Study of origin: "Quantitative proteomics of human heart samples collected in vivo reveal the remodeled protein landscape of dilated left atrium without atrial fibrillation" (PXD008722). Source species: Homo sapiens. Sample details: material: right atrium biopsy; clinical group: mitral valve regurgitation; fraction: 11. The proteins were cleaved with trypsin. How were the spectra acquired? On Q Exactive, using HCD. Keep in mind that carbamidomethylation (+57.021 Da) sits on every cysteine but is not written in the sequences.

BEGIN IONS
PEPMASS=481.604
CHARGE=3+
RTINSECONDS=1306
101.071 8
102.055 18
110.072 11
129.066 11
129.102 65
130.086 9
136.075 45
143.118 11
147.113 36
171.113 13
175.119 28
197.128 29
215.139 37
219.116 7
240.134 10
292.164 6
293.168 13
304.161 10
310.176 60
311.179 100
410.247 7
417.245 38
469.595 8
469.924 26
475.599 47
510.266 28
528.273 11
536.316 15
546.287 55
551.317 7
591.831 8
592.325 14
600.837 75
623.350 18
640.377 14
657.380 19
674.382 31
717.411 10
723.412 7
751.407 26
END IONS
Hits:
* EIERLQKEIER - high
Calculated mass: 1441.7889 Da
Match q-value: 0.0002
Organism: Homo sapiens
Measured neutral mass: 1441.790 Da
Residues whose order the peaks leave open: L5-Q6
Fragment annotation:
175.12 y1+
304.16 y2+
417.25 y3+
546.29 y4+
674.38 y5+
536.32 y8++
600.84 y9++
657.38 y10++
528.27 b4+
591.83 y9-H2O++
592.33 y9-NH3++
510.27 b4-H2O+
623.35 b5-H2O+
751.41 b6-H2O+
102.06 a1+
215.14 a2+
475.60 prec-H2O+++
101.07 Imm-Q